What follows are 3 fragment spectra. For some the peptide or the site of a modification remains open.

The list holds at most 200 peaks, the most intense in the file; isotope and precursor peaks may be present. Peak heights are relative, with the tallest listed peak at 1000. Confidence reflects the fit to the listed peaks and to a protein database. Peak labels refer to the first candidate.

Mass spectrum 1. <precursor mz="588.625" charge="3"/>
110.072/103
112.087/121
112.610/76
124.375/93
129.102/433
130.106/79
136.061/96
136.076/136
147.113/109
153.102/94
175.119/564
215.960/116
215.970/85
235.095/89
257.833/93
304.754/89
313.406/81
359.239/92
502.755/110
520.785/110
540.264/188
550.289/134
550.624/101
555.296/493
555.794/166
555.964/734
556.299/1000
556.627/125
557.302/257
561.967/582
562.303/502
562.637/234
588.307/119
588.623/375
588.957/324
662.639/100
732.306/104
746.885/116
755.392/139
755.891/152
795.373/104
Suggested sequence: unassigned

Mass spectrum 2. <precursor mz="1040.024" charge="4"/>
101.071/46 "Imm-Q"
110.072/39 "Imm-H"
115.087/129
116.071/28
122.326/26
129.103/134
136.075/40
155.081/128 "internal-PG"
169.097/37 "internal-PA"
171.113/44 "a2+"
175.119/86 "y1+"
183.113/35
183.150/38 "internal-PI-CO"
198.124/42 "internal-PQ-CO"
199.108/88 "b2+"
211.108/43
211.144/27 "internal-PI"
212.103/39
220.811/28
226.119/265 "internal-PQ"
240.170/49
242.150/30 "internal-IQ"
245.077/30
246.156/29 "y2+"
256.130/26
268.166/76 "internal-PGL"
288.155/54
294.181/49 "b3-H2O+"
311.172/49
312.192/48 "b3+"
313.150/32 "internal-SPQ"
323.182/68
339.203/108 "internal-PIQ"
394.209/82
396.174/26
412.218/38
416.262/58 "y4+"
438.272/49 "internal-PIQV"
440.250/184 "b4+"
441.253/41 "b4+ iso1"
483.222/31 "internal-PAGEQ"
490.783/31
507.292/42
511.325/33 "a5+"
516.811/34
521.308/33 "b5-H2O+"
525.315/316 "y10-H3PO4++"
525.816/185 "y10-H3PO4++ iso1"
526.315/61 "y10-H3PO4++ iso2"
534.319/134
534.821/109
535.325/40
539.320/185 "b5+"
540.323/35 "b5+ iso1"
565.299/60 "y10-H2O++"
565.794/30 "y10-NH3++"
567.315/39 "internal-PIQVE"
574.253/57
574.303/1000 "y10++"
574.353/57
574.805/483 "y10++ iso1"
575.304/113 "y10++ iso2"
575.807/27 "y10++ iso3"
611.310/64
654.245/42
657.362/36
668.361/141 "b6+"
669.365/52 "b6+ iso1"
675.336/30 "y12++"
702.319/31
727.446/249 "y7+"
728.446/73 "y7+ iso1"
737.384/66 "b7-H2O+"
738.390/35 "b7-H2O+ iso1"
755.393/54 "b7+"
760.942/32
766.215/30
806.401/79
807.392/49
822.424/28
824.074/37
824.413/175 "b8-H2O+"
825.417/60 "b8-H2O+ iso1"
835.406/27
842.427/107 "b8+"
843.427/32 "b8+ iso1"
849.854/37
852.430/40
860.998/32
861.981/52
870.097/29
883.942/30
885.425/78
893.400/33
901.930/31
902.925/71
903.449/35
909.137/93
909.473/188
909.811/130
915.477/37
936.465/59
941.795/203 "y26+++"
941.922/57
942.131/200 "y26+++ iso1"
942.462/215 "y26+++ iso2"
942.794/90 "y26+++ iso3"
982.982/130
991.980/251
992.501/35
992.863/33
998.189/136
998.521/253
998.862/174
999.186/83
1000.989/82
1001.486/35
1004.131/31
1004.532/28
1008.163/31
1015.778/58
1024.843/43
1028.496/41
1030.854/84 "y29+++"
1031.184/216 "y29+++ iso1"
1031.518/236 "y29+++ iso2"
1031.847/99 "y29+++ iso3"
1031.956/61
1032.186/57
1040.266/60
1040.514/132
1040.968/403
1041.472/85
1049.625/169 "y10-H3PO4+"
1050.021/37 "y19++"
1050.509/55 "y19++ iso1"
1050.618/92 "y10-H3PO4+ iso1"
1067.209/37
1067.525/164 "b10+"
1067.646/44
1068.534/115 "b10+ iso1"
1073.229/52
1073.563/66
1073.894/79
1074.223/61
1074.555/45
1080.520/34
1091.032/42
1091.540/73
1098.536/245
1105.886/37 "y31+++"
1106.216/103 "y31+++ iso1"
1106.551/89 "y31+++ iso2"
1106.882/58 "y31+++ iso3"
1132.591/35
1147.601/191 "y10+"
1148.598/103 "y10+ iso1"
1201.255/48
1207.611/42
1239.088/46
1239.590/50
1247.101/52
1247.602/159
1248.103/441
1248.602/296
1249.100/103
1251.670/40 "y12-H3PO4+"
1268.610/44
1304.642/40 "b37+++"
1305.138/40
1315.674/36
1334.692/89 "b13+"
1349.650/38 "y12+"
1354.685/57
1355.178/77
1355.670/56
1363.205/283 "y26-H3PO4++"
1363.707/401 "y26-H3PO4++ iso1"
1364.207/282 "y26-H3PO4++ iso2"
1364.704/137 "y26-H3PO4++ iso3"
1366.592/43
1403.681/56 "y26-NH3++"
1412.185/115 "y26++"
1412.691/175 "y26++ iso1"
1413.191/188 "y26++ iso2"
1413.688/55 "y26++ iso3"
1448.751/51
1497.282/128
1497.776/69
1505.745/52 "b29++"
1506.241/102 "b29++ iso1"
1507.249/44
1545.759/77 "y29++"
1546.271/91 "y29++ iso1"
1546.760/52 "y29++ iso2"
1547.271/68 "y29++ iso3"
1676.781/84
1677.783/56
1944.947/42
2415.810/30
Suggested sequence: TPIQVESSPQPGLPAGEQLEGLKHAQDSDPRS[Phospho]PTLGIAR, strong
Matched intensity: 56% | Order taken from the database: T1-P2, P9-Q10, P11-L13, P14-E20, G21-D27, S28-D29, P30-S32, P33-L35, G36-I37

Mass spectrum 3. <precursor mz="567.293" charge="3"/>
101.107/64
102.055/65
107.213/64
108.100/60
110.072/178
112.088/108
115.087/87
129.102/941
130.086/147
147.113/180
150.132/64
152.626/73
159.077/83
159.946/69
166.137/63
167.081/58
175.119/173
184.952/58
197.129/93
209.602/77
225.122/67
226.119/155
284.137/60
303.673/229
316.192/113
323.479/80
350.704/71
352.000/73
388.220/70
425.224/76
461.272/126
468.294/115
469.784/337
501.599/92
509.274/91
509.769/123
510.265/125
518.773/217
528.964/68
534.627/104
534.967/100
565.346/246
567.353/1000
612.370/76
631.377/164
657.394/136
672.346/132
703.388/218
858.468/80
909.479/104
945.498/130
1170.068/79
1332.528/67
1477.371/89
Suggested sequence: none found

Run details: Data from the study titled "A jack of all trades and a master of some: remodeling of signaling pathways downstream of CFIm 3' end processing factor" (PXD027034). Biological source: Homo sapiens. Analysis was carried out on Q Exactive HF.